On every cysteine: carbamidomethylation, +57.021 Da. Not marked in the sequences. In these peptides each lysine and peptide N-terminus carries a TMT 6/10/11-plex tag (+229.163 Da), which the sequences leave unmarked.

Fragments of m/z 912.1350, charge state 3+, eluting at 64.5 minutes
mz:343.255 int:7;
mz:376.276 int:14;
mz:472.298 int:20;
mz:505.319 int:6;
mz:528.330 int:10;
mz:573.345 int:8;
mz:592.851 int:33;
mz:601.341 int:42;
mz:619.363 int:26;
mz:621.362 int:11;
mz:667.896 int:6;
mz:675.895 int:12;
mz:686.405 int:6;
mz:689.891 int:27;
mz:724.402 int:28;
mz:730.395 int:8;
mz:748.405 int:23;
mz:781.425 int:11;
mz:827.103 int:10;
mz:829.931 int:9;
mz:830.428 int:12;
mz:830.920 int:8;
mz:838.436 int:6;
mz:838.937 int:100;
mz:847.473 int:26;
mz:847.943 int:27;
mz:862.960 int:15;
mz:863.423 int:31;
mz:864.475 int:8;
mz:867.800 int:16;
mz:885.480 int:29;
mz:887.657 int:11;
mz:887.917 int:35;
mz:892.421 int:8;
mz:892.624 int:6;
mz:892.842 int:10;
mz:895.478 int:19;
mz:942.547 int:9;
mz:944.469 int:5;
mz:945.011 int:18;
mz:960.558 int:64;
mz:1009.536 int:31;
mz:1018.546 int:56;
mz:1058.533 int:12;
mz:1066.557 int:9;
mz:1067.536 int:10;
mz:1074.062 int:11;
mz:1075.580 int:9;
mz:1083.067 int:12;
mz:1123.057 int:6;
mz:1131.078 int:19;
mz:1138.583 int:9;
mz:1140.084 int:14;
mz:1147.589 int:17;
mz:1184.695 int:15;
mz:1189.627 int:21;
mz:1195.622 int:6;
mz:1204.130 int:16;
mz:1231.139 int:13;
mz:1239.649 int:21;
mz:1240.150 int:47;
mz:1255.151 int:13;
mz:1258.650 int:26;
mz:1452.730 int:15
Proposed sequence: IEEPKEGHS(ph)NDIVENEK
Probability: 99%
Modifications: phosphorylation on S9; Chemical formula: C106[13C]12H192N26[15N]3O42P; Monoisotopic mass: 2733.3831 Da; Precursor error: +0.0 ppm; Intensity explained: 65%; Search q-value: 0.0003; Organism: Plasmodium falciparum; Order not fixed by the main ion series: P4-K5
Peak labels: 343.255 is b1; 376.276 is y1; 472.298 is b2; 505.319 is y2; 528.330 is b5 2+; 573.345 is a3; 592.851 is b6 2+; 601.341 is b3; 619.363 is y3; 621.362 is b7 2+; 689.891 is b8 2+; 724.402 is b9-H3PO4 2+; 730.395 is y4-H2O; 748.405 is y4; 781.425 is b10-H3PO4 2+; 838.937 is b11-H3PO4 2+; 847.473 is y5; 895.478 is b12-H3PO4 2+; 942.547 is y6-H2O; 944.469 is b12 2+; 945.011 is b13-H3PO4 2+; 960.558 is y6; 1009.536 is b14-H3PO4 2+; 1018.546 is y14-H3PO4 2+; 1058.533 is b14 2+; 1066.557 is b15-H3PO4 2+; 1067.536 is y14 2+; 1075.580 is y7; 1083.067 is y15-H3PO4 2+; 1123.057 is y15-H2O 2+; 1131.078 is b16-H3PO4 2+; 1147.589 is y16-H3PO4 2+; 1184.695 is b6; 1189.627 is y8; 1258.650 is y9-H3PO4; 1452.730 is y11-H3PO4

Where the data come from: Organism of origin: Plasmodium falciparum 3D7. Recorded for this sample: strain: 3D7 DiCre PP7-HA:loxP; material: schizonts (saponin-lysed parasite pellet); medium: RPMI 1640 with Albumax II in human erythrocytes; extract: SMOAC phosphopeptide enrichment, basic reversed-phase fractionation; tmt channels: vehicle (DMSO) vs rapamycin-induced PP7 disruption, 5 each; fraction: fraction 4. For digestion, trypsin was used. Tandem mass spectra were obtained on Orbitrap Eclipse by means of CID fragmentation.